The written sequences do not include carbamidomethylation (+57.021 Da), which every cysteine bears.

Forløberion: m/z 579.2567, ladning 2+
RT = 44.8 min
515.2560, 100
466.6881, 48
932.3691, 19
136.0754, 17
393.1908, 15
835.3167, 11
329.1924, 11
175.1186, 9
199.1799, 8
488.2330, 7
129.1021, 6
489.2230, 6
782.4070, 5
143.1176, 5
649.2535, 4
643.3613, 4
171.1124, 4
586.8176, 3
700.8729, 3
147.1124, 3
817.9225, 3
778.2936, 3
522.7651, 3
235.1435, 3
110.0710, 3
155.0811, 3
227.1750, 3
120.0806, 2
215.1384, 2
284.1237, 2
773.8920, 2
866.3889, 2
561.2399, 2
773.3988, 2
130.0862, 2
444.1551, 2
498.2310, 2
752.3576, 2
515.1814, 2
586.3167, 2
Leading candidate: AGYNTIEDM(ox)K
Estimated probability: 90%
Elemental formula: C48H76N12O19S | Precursor error: -7.1 ppm | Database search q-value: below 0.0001 | Species: Bacteroides intestinalis | Neutral mass: 1156.499 Da
Labelled peaks: y1 at 147.1124 | y6 at 752.3576 | y7 at 866.3889 | y1-H2O at 129.1021 | y1-NH3 at 130.0862 | Y immonium at 136.0754

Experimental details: Proteins were cut into peptides with trypsin. For these measurements the instrument was Orbitrap Exploris 480 and fragmentation was done by HCD.